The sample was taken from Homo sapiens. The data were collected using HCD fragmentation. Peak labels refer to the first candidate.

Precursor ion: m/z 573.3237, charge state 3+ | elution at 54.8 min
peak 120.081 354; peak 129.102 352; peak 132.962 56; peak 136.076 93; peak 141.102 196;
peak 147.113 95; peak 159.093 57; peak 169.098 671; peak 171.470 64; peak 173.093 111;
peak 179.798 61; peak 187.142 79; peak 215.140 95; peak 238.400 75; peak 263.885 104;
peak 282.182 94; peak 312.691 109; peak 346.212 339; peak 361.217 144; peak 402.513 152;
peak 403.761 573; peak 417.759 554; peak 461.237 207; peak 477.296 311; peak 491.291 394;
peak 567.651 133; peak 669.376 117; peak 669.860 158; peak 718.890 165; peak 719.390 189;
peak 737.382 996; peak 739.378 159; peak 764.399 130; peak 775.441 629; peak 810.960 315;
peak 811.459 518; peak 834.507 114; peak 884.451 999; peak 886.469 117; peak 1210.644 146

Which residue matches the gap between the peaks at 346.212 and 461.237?
Taking the difference yields 115.025, in agreement with aspartate (D), residue mass 115.027.

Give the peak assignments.
y7: 884.451
y6: 737.382
b2: 169.098
y13++: 775.441
b8++: 417.759
y14++ M+1: 811.459
b9++: 491.291
Imm-F: 120.081
y1-H2O: 129.102
y3: 346.212
y14++: 810.960
y4: 461.237
a2: 141.102
y12++ M+1: 719.390
y12++: 718.890
b7++: 361.217
precursor-NH3+++: 567.651
b8: 834.507
b6++: 312.691
y1: 147.113
b3: 282.182
Imm-Y: 136.076

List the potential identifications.
PAIVKDPLFYLDAQK (confidence 0.99)

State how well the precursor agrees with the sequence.
The computed m/z is 573.3223; the error is therefore +2.4 ppm.

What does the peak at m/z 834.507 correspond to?
The signal at m/z 834.507 corresponds to b8, namely the first 8 residues (PAIVKDPL), charge 1+.

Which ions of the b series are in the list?
b2, b3, b6, b7, b8 and b9.

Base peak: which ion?
Ion: y7. m/z: 884.451. Corresponds to the last 7 residues (FYLDAQK), charge 1+.